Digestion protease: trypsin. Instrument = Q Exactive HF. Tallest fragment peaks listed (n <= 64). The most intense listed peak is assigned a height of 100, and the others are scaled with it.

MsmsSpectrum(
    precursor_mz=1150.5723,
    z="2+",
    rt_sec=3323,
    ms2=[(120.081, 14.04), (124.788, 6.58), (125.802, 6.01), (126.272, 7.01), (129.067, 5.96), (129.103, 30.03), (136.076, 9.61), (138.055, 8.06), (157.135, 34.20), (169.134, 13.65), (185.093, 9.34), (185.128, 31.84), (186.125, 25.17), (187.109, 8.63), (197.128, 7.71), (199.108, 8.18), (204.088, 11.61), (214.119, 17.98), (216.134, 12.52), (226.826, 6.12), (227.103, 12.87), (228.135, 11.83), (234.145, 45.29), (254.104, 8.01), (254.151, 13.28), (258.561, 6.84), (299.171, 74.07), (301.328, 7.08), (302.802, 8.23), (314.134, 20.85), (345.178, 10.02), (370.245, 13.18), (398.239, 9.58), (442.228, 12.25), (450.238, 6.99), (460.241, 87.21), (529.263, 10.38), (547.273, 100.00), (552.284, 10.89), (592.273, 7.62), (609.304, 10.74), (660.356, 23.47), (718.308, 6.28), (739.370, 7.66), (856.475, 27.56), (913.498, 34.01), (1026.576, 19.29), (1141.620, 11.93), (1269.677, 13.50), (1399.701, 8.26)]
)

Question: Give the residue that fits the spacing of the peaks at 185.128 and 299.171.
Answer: The gap amounts to 114.043; the matching residue is asparagine (N) at residue mass 114.043.

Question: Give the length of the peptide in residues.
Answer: Residues: 23.

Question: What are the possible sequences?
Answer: ALNVNGGFEEGADLGPVISPESK (confidence 99%)

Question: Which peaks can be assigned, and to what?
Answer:
  120.081 imm. F
  129.067 int GA
  129.103 y1-H2O
  157.135 a2
  169.134 int PV-CO
  185.093 int SP
  185.128 b2
  186.125 int NV-CO
  197.128 int PV
  199.108 int PE-CO
  214.119 int NV
  216.134 y2-H2O
  227.103 int PE
  228.135 int LN
  234.145 y2
  254.151 int GPV
  299.171 b3
  314.134 int SPE
  345.178 y3-H2O
  370.245 a4
  398.239 b4
  442.228 y4-H2O
  460.241 y4
  529.263 y5-H2O
  547.273 y5
  552.284 b6-NH3
  609.304 b7-NH3
  660.356 y6
  856.475 y8
  913.498 y9
  1026.576 y10
  1141.620 y11
  1269.677 y13

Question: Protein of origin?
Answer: methylmalonate-semialdehyde dehydrogenase (CoA acylating) (An01g08430, A0A3F3R722, Aspergillus niger), residues 406 to 428; it is shared, with other genes numbering 3.